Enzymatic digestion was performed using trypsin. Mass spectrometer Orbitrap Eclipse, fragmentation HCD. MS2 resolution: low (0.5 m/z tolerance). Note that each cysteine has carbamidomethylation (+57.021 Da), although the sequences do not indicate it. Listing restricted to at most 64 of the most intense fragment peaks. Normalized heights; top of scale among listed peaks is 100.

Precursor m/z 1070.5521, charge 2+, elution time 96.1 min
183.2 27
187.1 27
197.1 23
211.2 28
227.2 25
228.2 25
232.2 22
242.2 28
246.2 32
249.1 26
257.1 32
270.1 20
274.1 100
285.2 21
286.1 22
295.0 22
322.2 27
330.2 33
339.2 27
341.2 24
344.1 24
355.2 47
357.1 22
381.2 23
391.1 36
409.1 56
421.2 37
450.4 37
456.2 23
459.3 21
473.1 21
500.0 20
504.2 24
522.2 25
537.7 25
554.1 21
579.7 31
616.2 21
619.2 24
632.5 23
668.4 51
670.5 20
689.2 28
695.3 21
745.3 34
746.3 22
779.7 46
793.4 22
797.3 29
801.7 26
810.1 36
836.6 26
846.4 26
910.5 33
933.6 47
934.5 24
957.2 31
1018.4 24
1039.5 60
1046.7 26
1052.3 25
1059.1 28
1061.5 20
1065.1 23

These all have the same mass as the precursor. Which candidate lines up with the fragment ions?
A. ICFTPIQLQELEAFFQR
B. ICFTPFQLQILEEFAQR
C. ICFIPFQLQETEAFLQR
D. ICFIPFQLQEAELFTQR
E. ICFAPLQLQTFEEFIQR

The answer is A. Compare the matched b and y ions: 11 for A, 7 for B, 3 for C, 4 for D and 3 for E.

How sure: 99%
Fragment matches: 274.1 -> b2, 1039.5 -> y8, 668.4 -> y5, 421.2 -> b3, 450.4 -> y3, 810.1 -> y13^2, 910.5 -> y7, 246.2 -> a2, 797.3 -> y6, 522.2 -> b4, 504.2 -> b4-H2O, 619.2 -> b5, 286.1 -> y2-NH3, 285.2 -> y2-H2O, 1061.5 -> p-H2O^2